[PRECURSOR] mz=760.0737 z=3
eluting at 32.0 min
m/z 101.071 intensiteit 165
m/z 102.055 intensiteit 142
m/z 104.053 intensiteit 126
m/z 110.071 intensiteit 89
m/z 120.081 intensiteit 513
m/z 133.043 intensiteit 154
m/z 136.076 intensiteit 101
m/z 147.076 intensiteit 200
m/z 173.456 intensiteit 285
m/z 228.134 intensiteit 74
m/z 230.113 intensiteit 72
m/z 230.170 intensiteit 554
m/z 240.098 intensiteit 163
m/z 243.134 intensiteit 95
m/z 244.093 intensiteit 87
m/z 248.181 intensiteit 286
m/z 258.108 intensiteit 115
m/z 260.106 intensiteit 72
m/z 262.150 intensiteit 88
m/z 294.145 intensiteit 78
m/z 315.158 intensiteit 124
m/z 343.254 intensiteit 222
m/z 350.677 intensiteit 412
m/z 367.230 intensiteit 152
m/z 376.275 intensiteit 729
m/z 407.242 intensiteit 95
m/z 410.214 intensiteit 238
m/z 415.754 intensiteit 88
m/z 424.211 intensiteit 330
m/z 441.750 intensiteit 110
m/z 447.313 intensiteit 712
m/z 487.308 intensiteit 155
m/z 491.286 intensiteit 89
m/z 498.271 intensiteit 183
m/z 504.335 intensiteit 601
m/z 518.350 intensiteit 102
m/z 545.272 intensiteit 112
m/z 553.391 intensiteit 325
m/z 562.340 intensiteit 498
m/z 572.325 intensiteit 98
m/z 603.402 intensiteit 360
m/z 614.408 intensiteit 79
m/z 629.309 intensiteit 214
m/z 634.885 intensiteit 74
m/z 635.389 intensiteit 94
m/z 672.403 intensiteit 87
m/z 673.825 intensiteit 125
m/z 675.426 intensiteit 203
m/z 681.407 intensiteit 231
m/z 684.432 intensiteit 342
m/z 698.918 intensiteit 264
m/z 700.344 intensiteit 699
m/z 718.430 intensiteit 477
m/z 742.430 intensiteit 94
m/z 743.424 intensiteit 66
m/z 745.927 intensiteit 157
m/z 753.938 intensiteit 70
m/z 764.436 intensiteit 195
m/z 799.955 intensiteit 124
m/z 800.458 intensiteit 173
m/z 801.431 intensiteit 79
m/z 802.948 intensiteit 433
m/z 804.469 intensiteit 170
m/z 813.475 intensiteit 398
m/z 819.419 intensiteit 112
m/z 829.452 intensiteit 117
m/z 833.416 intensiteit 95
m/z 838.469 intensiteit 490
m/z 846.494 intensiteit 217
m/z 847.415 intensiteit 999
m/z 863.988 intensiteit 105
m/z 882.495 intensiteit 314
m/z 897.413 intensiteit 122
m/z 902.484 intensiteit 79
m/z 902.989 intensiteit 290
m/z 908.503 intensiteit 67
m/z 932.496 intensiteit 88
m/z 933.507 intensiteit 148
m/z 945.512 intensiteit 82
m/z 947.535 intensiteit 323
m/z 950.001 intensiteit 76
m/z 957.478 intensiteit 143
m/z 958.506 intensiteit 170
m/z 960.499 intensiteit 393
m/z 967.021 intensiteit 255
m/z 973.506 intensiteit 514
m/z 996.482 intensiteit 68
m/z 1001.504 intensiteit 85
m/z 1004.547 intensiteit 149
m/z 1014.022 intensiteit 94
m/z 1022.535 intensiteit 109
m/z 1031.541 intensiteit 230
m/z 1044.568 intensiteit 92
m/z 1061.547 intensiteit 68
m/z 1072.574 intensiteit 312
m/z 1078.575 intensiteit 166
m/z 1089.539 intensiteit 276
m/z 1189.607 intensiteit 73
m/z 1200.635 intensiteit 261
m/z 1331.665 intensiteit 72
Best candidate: (tmt)-LPLMEC(cam)VQMTQDVQK(tmt) - firm
Theoretical neutral mass: 2277.1937 Da | Intensity explained: 32% | Cleavages seen: 13 of 14 | Protein: ATP-dependent 6-phosphofructokinase, platelet type (PFKP, Q01813) | Protein positions: 355-369 | Neutral mass: 2277.199 Da | Stretches of unproven order: P2-L3
Fragment matches: 101.071 -> imm. Q, 102.055 -> imm. E, 104.053 -> imm. M, 133.043 -> imm. C(cam), 230.170 -> intact tag, 343.254 -> b1, 376.275 -> y1, 487.308 -> y2-NH3, 504.335 -> y2, 553.391 -> b3, 603.402 -> y3, 684.432 -> b4, 718.430 -> y4, 813.475 -> b5, 846.494 -> y5, 945.512 -> a6, 947.535 -> y6, 973.506 -> b6, 1061.547 -> y7-NH3, 1072.574 -> b7, 1078.575 -> y7, 1189.607 -> y8-NH3, 1200.635 -> b8, 1331.665 -> b9

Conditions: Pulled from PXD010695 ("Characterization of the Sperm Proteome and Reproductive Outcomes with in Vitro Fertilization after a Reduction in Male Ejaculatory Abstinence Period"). The biological source of the sample is Homo sapiens. The sample: material: sperm from semen; clinical group: normal. For digestion, trypsin was used. Fragmentation was carried out by HCD, with Orbitrap Fusion as the instrument.